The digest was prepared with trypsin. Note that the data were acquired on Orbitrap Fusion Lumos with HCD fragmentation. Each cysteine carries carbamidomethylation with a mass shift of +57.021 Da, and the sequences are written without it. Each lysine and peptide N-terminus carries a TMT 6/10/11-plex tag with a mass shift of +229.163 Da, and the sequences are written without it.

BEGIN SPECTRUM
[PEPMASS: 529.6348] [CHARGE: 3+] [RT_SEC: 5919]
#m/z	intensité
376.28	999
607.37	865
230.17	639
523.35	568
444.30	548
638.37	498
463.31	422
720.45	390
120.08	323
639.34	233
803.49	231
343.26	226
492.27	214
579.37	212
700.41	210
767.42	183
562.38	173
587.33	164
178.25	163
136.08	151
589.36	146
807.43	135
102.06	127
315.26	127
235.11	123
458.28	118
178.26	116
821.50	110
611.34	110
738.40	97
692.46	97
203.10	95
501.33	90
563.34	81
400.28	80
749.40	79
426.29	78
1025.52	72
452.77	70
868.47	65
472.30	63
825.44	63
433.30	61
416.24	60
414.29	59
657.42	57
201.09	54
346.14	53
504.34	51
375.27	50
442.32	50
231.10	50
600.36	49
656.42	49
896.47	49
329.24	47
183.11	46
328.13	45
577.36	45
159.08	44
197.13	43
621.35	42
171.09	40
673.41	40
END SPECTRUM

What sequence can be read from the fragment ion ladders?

The precursor appears at m/z 529.6348 with charge 3+; its neutral mass is 1585.883 Da.

y ladder, read from the C-terminal end, beginning with water plus a proton (19.018):
y1 376.28: +357.26 = K(+229.16)
y2 463.31: +87.03 = S
y3 562.38: +99.07 = V
Spacing between the final y ion and MH+: 1024.51 = residues left unassigned

Reading from the N-terminal end, the b series starts at a proton (1.007):
b2 492.27: +491.26 = tentatively D + F, or M + M, after taking off the terminal +229.16, order unknown
b3 639.34: +147.07 = F
b4 738.40: +99.06 = V
b5 825.44: +87.04 = S
b6 896.47: +71.03 = A
b7 1025.52: +129.05 = E
From the end of the b ladder to the whole peptide (MH+, less water): 543.36 = residues left unassigned

Partial sequence: <491.26>FVSAEVSK.

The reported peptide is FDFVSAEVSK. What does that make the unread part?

(+229.16)-FD weighs 491.258, for the gap of 491.26.
Whole peptide: calculated 1585.876 Da, measured 1585.883.

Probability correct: 99%
Interpreted peaks: imm. E = 102.06 | imm. F = 120.08 | cleaved tag = 230.17 | y1 = 376.28 | y2 = 463.31 | b2 = 492.27 | y3 = 562.38 | a3 = 611.34 | b3 = 639.34 | y4-H2O = 673.41 | b4 = 738.40 | b5-H2O = 807.43 | b5 = 825.44 | b6 = 896.47 | b7 = 1025.52